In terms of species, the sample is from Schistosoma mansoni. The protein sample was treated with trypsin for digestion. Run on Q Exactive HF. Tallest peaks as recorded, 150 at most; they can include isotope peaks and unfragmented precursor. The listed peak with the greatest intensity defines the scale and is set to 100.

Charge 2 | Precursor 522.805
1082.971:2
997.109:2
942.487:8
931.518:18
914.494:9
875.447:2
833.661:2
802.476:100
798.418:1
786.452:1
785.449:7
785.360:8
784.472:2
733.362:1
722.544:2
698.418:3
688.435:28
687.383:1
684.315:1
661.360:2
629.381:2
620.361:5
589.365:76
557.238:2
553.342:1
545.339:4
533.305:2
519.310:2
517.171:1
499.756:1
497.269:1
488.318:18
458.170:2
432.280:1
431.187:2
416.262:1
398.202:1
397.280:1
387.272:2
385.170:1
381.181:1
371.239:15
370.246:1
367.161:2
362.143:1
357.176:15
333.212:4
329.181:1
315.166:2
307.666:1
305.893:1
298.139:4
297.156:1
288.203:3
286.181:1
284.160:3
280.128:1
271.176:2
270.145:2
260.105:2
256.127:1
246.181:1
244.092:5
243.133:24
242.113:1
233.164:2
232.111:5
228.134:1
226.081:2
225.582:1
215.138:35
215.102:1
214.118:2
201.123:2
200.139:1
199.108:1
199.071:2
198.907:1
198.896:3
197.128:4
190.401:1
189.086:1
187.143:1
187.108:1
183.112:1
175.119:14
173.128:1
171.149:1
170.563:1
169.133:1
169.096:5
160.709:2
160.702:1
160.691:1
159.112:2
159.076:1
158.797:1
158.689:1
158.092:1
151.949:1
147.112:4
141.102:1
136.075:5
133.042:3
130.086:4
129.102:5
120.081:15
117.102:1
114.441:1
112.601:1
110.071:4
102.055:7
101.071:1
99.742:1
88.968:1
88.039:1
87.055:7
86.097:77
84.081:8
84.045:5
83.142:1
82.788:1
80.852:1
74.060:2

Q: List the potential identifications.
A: LENVTTVLR
Estimated probability: 99%

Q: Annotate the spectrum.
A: y1 175.119 | y2 288.203 | y3 387.272 | y4 488.318 | y5 589.365 | y6 688.435 | y7 802.476 | y8 931.518 | b2 243.133 | b3 357.176 | y1-NH3 158.092 | y2-NH3 271.176 | y3-NH3 370.246 | y5-H2O++ 286.181 | y7-H2O 784.472 | y7-NH3 785.449 | y8-NH3 914.494 | a2 215.138 | a3 329.181 | VT-CO internal 173.128 | VT-H2O internal 183.112 | VT internal 201.123 | NV internal 214.118 | EN-H2O internal 226.081 | EN internal 244.092 | NVT-H2O internal 297.156 | NVT internal 315.166 | immonium T 74.060 | immonium E-H2O 84.045 | immonium L/I 86.097 | immonium N 87.055 | immonium E 102.055 | y7-NH3 M+1 786.452
Apparently also in the isolation window: ESVC[Carbamidomethyl]VVDSATSVSVK, charge 3, m/z 522.93; its peaks: y1 147.112 | y2 246.181 | y3 333.212 | y4 432.280 | y5 519.310 | y6 620.361